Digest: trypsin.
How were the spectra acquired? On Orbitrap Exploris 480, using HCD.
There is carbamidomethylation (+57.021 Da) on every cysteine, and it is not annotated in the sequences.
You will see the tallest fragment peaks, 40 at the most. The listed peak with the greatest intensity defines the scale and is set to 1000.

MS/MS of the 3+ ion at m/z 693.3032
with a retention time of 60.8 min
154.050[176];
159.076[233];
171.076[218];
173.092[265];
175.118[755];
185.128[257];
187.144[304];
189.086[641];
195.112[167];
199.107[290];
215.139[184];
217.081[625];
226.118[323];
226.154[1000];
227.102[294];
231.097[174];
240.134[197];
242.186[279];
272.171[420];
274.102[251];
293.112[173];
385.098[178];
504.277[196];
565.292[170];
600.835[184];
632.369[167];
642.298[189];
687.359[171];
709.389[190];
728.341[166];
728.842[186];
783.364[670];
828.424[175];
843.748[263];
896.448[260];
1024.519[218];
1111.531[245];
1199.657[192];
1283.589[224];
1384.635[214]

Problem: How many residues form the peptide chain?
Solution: The peptide has 19 residues.

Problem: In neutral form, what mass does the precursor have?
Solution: 2076.888 Da = 3 × (m/z − 1.00728).

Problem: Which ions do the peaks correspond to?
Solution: 159.076: internal-TG | 173.092: internal-AT | 175.118: y1 | 189.086: a2 | 217.081: b2 | 274.102: b3 | 293.112: internal-YE | 565.292: y4 | 642.298: y11^2 | 728.341: y13^2 | 728.842: y13^2 iso1 | 783.364: y6 | 896.448: y7 | 1111.531: y9 | 1283.589: y11 | 1384.635: y12

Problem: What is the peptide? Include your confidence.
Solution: SEGGYEATGDSQISMKMMR - confident, 99%